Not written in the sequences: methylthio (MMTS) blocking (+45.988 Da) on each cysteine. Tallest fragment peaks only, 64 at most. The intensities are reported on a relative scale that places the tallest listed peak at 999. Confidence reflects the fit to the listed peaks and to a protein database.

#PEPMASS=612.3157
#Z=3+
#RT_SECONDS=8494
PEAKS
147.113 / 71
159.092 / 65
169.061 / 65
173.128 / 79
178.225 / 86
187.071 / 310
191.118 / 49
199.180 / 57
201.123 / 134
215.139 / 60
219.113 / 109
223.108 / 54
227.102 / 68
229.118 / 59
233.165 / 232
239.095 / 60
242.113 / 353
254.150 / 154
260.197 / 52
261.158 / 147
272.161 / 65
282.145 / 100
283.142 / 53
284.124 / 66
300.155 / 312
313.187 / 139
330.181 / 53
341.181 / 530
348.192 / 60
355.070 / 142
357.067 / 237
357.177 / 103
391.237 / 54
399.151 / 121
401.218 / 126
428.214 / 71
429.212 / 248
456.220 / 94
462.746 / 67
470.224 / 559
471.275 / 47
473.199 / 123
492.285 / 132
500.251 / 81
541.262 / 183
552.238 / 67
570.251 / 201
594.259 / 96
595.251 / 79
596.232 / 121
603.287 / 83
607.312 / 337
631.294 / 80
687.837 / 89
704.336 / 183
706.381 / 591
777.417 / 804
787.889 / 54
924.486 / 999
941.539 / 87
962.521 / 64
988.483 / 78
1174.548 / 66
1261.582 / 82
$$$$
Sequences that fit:
* IFSLLSGEGNITFN(+0.98)GHK (confidence 85%)
* none of these (confidence 15%)
Modified residues: deamidation on N14
Formula: C83H127N21O26
Mass error: -0.5 ppm
Matched intensity: 13%
Bonds covered: 10 of 16
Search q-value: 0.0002
Source protein: WD repeat-containing protein 3 (Wdr3, Q8BHB4)
Protein positions: 91-107
Interpreted peaks:
233.17	a2
704.34	y6
261.16	b2
456.22	y4
687.84	y13²⁺
603.29	y5
1261.58	y12
631.29	y12²⁺
988.48	y9
147.11	y1
1174.55	y11
348.19	b3
787.89	y15²⁺
330.18	b3-H2O

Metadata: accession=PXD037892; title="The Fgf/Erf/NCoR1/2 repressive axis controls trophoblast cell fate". The sample material stems from Mus musculus. Anti-FLAG M2 co-immunoprecipitation from nuclear extracts of Tbl1x-3xFlag trophoblast stem cells; on-bead trypsin/LysC digestion; nano RSLC coupled to Orbitrap Fusion Lumos or Q Exactive HF. Peptides were produced with trypsin as the protease. Note that fragmentation was by HCD.